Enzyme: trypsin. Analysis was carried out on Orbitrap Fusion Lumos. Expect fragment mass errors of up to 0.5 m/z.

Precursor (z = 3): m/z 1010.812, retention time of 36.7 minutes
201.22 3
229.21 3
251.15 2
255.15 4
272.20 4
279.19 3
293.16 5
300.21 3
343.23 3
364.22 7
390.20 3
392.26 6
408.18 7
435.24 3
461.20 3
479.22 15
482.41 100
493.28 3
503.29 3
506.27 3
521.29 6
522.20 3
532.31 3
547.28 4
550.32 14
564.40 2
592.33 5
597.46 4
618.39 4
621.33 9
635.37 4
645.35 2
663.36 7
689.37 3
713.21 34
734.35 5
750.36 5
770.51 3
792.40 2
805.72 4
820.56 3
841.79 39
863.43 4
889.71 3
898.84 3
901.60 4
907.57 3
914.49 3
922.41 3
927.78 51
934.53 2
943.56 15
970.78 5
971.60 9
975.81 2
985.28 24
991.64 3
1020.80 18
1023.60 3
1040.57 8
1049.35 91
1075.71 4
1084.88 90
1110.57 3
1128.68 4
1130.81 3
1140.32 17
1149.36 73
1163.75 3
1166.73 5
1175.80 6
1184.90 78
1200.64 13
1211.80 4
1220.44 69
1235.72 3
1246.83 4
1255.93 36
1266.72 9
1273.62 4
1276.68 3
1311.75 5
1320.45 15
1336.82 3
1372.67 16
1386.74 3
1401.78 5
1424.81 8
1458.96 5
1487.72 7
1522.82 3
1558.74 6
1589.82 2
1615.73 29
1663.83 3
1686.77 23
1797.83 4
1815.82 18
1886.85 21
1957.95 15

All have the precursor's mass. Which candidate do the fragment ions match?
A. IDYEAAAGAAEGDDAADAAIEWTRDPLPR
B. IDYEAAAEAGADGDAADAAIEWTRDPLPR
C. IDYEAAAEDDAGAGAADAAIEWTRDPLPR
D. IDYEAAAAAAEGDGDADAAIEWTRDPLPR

B
Totals of matched b and y ions: 26 for A, 31 for B, 24 for C and 22 for D.

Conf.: firm
Fragment matches:
272.20 → y2+
482.41 → y4+
597.46 → y5+
1040.57 → y8+
1424.81 → y12+
713.21 → y12++
770.51 → y13++
841.79 → y15++
927.78 → y17++
985.28 → y18++
1020.80 → y19++
1049.35 → y20++
1084.88 → y21++
1149.36 → y22++
1184.90 → y23++
1220.44 → y24++
1255.93 → y25++
1320.45 → y26++
1401.78 → y27++
229.21 → b2+
392.26 → b3+
521.29 → b4+
592.33 → b5+
663.36 → b6+
734.35 → b7+
863.43 → b8+
934.53 → b9+
255.15 → y2-NH3+
1023.60 → y8-NH3+
1522.82 → y13-NH3+
1140.32 → y22-H2O++
503.29 → b4-H2O+
645.35 → b6-H2O+
201.22 → a2+
364.22 → a3+
522.20 → b4+ 13C